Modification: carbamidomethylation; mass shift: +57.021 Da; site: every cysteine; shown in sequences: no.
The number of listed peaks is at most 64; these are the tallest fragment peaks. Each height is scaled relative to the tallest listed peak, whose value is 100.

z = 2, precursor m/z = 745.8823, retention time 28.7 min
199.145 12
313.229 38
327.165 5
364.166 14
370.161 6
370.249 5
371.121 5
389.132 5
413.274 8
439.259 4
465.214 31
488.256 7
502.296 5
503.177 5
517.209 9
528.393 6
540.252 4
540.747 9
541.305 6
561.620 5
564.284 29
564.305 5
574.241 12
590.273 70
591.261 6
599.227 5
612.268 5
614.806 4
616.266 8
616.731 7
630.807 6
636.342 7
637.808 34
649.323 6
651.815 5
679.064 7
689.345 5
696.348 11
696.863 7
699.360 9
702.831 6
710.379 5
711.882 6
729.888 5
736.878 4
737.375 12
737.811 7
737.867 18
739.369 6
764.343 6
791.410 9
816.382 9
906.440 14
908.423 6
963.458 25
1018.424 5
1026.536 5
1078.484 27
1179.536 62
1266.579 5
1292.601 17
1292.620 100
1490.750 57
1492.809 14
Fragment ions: y3 at 364.166; y4 at 465.214; y5 at 564.284; y7 at 791.410; y8 at 906.440; y9 at 963.458; y10 at 1078.484; y11 at 1179.536; y11++ at 590.273; y12 at 1292.620; y13++ at 696.348; b2 at 199.145; b4 at 413.274; y12-H2O++ at 637.808; prec-H2O++ at 736.878; prec-NH3++ at 737.375; prec at 1490.750; internal TDGD at 389.132
Suggested sequence: VVLTDGDNIVTGCK
P(correct): 0.99
Other contenders: none
Modified residues: only the fixed ones | Monoisotopic mass: 1489.7446 Da | Precursor error: +3.6 ppm | Cleavages seen: 10 of 13 | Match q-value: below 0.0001 | Protein: Organic solvent tolerance-like N-terminal domain-containing protein (BruAb1_0152, Q57FM0) | Protein positions: 149-162 | Protein's organism: Brucella abortus

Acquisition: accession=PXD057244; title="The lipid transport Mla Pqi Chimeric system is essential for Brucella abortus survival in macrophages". The sample comes from Brucella abortus. The peptides come from proteins digested with trypsin. The measurements were made on timsTOF Pro.